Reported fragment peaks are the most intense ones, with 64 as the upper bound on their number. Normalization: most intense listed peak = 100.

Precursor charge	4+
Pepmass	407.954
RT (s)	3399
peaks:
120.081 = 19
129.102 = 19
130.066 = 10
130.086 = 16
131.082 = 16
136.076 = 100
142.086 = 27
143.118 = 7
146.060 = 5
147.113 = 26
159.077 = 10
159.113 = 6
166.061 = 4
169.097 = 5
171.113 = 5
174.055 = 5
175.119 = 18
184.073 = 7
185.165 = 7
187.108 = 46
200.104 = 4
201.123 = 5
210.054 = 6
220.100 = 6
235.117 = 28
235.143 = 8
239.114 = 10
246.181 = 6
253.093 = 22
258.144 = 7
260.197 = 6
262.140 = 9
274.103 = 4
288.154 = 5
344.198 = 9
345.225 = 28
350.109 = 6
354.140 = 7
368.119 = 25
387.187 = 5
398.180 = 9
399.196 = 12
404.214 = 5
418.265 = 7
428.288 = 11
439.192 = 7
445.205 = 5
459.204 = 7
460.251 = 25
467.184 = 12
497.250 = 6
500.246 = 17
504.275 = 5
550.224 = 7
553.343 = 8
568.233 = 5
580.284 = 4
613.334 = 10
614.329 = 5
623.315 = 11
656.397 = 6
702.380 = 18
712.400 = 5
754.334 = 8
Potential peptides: {"HDDVTK(+58.01)YVITHDK": 0.75, "something else": 0.25}
Peak annotations: y1 147.113, y2 262.140, y3 399.196, y3(2+) 200.104, y4 500.246, y5 613.334, y6 712.400, b2 253.093, b3 368.119, b4 467.184, b5 568.233, b6 754.334, b7(2+) 459.204, y1-H2O 129.102, y1-NH3 130.086, b3-H2O 350.109, b5-H2O 550.224, a4 439.192, internal-THD 354.140, imm(Y) 136.076

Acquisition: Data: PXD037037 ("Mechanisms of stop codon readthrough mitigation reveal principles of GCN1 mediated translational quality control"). Species listed for the study: Caenorhabditis elegans and Homo sapiens. The peptides result from digestion with trypsin. Fragmentation was carried out by HCD, with Q Exactive HF as the instrument.